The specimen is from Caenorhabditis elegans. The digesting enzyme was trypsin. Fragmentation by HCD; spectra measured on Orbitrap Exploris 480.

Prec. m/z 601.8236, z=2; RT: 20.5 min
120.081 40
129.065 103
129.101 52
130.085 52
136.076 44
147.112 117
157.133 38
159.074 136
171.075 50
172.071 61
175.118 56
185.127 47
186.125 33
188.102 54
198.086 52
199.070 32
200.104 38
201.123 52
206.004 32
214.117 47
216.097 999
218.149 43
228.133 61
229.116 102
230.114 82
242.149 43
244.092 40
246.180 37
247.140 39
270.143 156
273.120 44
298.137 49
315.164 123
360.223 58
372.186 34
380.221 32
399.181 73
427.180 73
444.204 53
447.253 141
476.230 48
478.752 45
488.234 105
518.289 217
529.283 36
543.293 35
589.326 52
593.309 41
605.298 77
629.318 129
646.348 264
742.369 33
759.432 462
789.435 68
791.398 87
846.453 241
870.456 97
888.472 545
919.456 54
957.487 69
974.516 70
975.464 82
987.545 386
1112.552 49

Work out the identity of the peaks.
y1 +K (147.112); y2 +V (246.180); y3 +N (360.223); y4 +S (447.253); y5 +A (518.289); y6 +Q (646.348); y7 +L (759.432); y7^2 (380.221); y8 +E (888.472); y9 +V (987.545); b2 +TN (216.097); b3 +V (315.164); b4 +E (444.204); y1-H2O (129.101); y1-NH3 (130.085); y6-NH3 (629.318); y8-H2O (870.456); b2-H2O (198.086); b2-NH3 (199.070); b3-NH3 (298.137); b4-NH3 (427.180); a2 (188.102); precursor-NH3^2 (593.309); int AS (159.074); int VE-CO (201.123); int NV (214.117); int VE (229.116); int LQ (242.149); int ASN (273.120); int ASNV (372.186)

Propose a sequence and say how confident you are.
TNVELQASNVK
Conf.: 0.99
Lower-ranked matches: -

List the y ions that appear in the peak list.
y1, y2, y3, y4, y5, y6, y7, y8 and y9.

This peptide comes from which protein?
Poly(A) polymerase (pap-1, Q9U2P3), residues 461 to 471.

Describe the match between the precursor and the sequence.
m/z calculated: 601.8224. Resulting error: +2.0 ppm.